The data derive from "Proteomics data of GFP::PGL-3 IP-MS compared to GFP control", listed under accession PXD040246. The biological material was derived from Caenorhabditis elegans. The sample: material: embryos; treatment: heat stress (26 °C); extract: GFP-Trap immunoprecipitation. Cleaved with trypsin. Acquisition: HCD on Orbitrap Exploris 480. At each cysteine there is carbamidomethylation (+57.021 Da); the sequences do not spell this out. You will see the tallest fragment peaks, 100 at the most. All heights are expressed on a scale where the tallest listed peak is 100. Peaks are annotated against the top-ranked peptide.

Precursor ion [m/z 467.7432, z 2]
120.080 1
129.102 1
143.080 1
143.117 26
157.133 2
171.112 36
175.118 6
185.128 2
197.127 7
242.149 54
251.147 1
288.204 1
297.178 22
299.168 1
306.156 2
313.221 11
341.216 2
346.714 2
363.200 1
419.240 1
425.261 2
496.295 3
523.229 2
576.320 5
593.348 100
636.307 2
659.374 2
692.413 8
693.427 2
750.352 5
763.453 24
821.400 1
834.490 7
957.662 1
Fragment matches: 175.12 (y1 +R); 363.20 (y3 +ST); 523.23 (y4 +C); 636.31 (y5 +L); 750.35 (y6 +N); 821.40 (y7 +A); 185.13 (b2 +LA); 299.17 (b3 +N); 157.13 (a2)
Candidate: LANLCSTR (high)
Calculated mass: 933.4702 Da; Matched intensity: 6%; Protein's organism: Caenorhabditis elegans; Measured neutral mass: 933.472 Da